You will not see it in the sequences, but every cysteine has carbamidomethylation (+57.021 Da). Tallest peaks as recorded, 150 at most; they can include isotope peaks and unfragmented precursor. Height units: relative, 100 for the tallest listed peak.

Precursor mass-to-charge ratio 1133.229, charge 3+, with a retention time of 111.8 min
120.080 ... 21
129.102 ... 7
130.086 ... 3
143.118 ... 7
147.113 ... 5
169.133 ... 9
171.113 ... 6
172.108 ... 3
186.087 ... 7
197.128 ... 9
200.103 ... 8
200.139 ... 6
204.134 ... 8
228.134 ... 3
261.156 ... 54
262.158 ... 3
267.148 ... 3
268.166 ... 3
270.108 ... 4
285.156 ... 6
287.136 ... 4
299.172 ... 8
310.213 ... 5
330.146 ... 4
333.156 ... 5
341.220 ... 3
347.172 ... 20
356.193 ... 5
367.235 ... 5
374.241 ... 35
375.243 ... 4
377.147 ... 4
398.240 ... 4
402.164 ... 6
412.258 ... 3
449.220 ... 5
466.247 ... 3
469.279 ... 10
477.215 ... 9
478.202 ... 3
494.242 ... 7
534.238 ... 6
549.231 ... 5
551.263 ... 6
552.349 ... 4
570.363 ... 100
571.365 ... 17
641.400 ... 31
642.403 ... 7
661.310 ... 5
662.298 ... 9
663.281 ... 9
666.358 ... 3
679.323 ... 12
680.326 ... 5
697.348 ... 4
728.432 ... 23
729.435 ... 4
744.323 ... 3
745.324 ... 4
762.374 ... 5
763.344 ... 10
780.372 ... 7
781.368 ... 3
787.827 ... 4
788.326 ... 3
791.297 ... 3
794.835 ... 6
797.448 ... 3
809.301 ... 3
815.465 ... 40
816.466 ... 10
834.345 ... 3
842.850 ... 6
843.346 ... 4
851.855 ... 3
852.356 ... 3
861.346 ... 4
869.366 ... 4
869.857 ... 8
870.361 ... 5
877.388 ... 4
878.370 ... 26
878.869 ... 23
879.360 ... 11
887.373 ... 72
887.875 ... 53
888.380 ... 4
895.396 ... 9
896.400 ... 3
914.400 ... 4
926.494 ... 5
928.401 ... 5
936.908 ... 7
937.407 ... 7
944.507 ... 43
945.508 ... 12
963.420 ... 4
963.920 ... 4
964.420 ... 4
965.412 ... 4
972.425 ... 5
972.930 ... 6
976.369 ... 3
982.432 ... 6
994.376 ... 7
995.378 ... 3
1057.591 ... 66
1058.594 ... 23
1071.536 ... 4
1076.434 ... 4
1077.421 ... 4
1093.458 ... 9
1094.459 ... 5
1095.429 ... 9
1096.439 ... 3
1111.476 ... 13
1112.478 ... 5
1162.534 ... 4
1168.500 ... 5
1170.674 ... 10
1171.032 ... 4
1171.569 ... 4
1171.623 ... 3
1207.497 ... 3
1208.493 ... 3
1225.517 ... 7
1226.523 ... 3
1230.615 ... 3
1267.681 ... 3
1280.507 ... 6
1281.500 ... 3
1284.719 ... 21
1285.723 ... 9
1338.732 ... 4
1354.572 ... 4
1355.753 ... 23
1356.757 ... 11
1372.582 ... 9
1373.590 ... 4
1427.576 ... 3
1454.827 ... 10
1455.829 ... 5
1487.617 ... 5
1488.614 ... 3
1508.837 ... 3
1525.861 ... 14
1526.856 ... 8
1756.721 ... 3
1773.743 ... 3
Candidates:
1) QAFFGQTDSEGGFDTNAVAVANILESSAPVIGGK, 99%
PTMs: none
Molecular formula: C149H229N39O52
Calculated monoisotopic mass: 3396.6474 Da
Explained intensity: 72%
Backbone bonds with an ion: 29 of 33
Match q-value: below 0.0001
Stretches of unproven order: Q1-A2, T15-A17, P29-V30
Fragment annotation: 147.113 y1, 204.134 y2, 261.156 y3, 374.241 y4, 570.363 y6, 641.400 y7, 728.432 y8, 815.465 y9, 944.507 y10, 1057.591 y11, 1170.674 y12, 1284.719 y13, 1355.753 y14, 1454.827 y15, 1525.861 y16, 200.103 b2, 347.172 b3, 494.242 b4, 551.263 b5, 679.323 b6, 780.372 b7, 895.396 b8, 982.432 b9, 1111.476 b10, 1168.500 b11, 1225.517 b12, 1372.582 b13, 1487.617 b14, 1773.743 b17, 129.102 y1-H2O, 130.086 y1-NH3, 797.448 y9-H2O, 926.494 y10-H2O, 1267.681 y13-NH3, 1338.732 y14-NH3, 1508.837 y16-NH3, 330.146 b3-NH3, 477.215 b4-NH3, 534.238 b5-NH3, 661.310 b6-H2O, 662.298 b6-NH3, 763.344 b7-NH3, 877.388 b8-H2O, 878.370 b8-NH3, 1093.458 b10-H2O, 1207.497 b12-H2O, 1354.572 b13-H2O, 1756.721 b17-NH3, 172.108 a2, 466.247 a4, 143.118 internal AV-CO, 169.133 internal PV-CO, 171.113 internal AV, 186.087 internal GQ, 197.128 internal PV, 200.139 internal NI-CO, 228.134 internal NI, 268.166 internal APV, 285.156 internal NAV, 287.136 internal GQT, 299.172 internal ANI, 310.213 internal PVI, 333.156 internal FGQ, 341.220 internal NIL, 356.193 internal NAVA, 367.235 internal PVIG, 377.147 internal GGFD, 398.240 internal VANI, 402.164 internal GQTD, 412.258 internal ANIL, 120.080 imm F, 262.158 y3 isotope, 375.243 y4 isotope, 571.365 y6 isotope, 642.403 y7 isotope, 680.326 b6 isotope, 729.435 y8 isotope, 781.368 b7 isotope, 816.466 y9 isotope, 896.400 b8 isotope, 945.508 y10 isotope, 1058.594 y11 isotope, 1094.459 b10-H2O isotope, 1112.478 b10 isotope, 1208.493 b12-H2O isotope, 1226.523 b12 isotope, 1285.723 y13 isotope, 1356.757 y14 isotope, 1373.590 b13 isotope, 1455.829 y15 isotope, 1488.614 b14 isotope, 1526.856 y16 isotope

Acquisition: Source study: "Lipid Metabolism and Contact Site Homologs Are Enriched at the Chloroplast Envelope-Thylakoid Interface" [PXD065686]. Species sampled: Lathyrus oleraceus. Sample details: material: chloroplast membrane fraction; extract: sucrose gradient membrane fraction, in-gel tryptic digest. Protease used: trypsin. Source instrument: Orbitrap Eclipse.